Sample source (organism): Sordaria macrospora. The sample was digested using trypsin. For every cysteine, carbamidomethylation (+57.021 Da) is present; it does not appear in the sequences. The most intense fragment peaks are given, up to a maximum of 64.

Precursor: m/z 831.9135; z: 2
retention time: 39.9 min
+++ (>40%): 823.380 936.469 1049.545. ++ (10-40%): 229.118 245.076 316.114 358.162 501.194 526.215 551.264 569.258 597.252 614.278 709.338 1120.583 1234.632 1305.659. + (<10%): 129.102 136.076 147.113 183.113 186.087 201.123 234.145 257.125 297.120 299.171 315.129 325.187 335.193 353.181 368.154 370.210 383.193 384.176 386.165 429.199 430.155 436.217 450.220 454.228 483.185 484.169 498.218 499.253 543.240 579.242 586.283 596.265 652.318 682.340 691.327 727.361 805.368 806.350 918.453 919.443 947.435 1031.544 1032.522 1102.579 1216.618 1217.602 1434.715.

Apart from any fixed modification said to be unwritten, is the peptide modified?
None.

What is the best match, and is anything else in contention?
1) IDEANAIINGTTDTSK | 99%

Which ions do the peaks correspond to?
y1 at 147.113, y2 at 234.145, y3 at 335.193, y4 at 450.220, y5 at 551.264, y6 at 652.318, y7 at 709.338, y8 at 823.380, y9 at 936.469, y10 at 1049.545, y11 at 1120.583, y12 at 1234.632, y13 at 1305.659, y14 at 1434.715, b2 at 229.118, b3 at 358.162, b4 at 429.199, b5 at 543.240, b6 at 614.278, b7 at 727.361, y1-H2O at 129.102, y7-H2O at 691.327, y8-H2O at 805.368, y8-NH3 at 806.350, y9-H2O at 918.453, y9-NH3 at 919.443, y10-H2O at 1031.544, y10-NH3 at 1032.522, y11-H2O at 1102.579, y12-H2O at 1216.618, y12-NH3 at 1217.602, b5-NH3 at 526.215, b6-H2O at 596.265, b6-NH3 at 597.252, a2 at 201.123, a6 at 586.283, int(AN) at 186.087, int(DE) at 245.076, int(ANA) at 257.125, int(EAN-H2O) at 297.120, int(NAI) at 299.171, int(EAN) at 315.129, int(DEA) at 316.114, int(ANAI) at 370.210, int(EANA) at 386.165, int(DEAN) at 430.155

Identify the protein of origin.
Branched-chain-amino-acid aminotransferase (SMACR_05595, A0A8S8ZEV9), residues 21 to 36.

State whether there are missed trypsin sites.
None.

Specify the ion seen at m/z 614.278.
That peak, m/z 614.278, is b6: the first 6 residues (IDEANA), charge 1+.